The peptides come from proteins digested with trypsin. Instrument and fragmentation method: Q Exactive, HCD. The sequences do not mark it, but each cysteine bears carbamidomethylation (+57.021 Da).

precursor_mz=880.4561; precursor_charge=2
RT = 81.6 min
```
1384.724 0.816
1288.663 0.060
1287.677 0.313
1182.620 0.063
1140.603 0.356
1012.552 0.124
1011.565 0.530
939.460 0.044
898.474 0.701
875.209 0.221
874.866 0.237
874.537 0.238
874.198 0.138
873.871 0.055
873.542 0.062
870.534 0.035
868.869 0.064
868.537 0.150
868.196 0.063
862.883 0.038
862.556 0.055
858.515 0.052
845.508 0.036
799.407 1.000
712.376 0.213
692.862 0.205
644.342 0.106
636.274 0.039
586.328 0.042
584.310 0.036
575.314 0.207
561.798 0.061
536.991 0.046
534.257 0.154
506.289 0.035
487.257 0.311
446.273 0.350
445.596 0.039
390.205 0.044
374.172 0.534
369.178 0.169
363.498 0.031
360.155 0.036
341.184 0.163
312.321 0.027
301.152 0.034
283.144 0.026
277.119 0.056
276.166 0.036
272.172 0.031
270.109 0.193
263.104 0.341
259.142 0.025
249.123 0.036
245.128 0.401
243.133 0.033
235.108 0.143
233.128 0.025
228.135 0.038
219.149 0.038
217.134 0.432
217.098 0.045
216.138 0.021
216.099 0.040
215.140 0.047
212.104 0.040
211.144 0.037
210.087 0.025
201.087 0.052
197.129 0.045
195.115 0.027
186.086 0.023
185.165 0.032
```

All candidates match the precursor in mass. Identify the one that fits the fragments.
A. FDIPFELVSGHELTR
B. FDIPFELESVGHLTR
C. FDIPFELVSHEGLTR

C

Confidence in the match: 99%
Annotated peaks: 799.407 (y7), 1384.724 (y12), 898.474 (y8), 374.172 (internal-PFE), 1011.565 (y9), 217.134 (internal-PF-CO), 245.128 (internal-PF), 1140.603 (y10), 446.273 (y4), 263.104 (b2), 1287.677 (y11), 487.257 (internal-IPFE), 712.376 (y6), 575.314 (y5), 692.862 (y12++), 235.108 (a2), 644.342 (y11++), 561.798 (y10-H2O++), 277.119 (internal-FE), 215.140 (internal-LT), 197.129 (internal-LT-H2O), 390.205 (internal-FEL), 586.328 (internal-PFELV), 211.144 (internal-IP), 276.166 (y2), 249.123 (internal-FE-CO), 506.289 (y9++), 243.133 (internal-EL), 259.142 (y2-NH3)